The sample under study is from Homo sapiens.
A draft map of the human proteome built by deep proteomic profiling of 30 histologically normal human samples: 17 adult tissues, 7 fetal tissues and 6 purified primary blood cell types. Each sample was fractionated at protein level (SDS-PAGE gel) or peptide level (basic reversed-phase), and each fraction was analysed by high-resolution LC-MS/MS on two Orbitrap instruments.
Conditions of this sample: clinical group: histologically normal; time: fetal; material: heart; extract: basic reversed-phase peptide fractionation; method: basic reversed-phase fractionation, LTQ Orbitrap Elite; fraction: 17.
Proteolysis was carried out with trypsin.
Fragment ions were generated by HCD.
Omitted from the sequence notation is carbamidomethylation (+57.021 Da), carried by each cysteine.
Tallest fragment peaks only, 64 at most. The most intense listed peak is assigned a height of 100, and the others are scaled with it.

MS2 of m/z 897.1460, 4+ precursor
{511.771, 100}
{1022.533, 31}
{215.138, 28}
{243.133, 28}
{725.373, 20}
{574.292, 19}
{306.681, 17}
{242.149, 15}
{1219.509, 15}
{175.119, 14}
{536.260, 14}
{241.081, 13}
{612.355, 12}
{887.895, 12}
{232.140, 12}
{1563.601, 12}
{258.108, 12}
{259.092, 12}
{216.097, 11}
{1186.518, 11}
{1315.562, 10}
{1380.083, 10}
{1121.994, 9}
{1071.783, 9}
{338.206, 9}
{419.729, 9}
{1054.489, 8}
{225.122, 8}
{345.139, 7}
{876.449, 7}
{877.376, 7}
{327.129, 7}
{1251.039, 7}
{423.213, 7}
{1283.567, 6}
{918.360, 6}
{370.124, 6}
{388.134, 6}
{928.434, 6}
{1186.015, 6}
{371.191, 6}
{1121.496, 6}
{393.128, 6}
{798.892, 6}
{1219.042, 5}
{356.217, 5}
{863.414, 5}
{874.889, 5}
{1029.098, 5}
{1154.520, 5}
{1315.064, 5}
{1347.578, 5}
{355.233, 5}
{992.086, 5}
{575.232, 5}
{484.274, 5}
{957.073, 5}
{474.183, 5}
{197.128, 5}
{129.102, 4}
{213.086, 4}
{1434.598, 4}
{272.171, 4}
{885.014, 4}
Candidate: ELLQESQEEEEEEEEEM[Oxidation]PSKDPSPEPPSRR (fairly confident, 90%)
PTMs: oxidation on M17 | Formula: C146H229N39O64S | Matched intensity: 67% | Bonds covered: 13 of 29 | Source protein: Prolyl 3-hydroxylase 3 (P3H3, Q8IVL6) | Organism: Homo sapiens | Neutral mass: 3584.555 Da | Order taken from the database: E1-L2, E5-E8, P18-D21, P22-S23, P24-E25, P26-R29
Fragment annotation:
| m/z | ion |
|---|---|
| 175.12 | y1 |
| 213.09 | DP internal |
| 215.14 | a2 |
| 216.10 | SQ internal |
| 225.12 | b2-H2O |
| 241.08 | EE-H2O internal |
| 242.15 | LQ internal |
| 243.13 | b2 |
| 258.11 | QE internal |
| 259.09 | EE internal |
| 306.68 | y5++ |
| 327.13 | QES-H2O internal |
| 338.21 | b3-H2O |
| 345.14 | QES internal |
| 355.23 | LLQ internal |
| 356.22 | b3 |
| 370.12 | EEE-H2O internal |
| 371.19 | LQE internal |
| 388.13 | EEE internal |
| 419.73 | y7++ |
| 474.18 | ESQE internal |
| 484.27 | b4 |
| 511.77 | y9++ |
| 612.36 | y5 |
| 725.37 | y13++ |
| 798.89 | y14++ |
| 863.41 | y15++ |
| 1022.53 | y9 |
| 1121.50 | y19++ |
| 1121.99 | y19++ iso1 |
| 1186.02 | y20++ |
| 1186.52 | y20++ iso1 |
| 1315.06 | y22++ |
| 1315.56 | y22++ iso1 |
| 1434.60 | y24-H2O++ |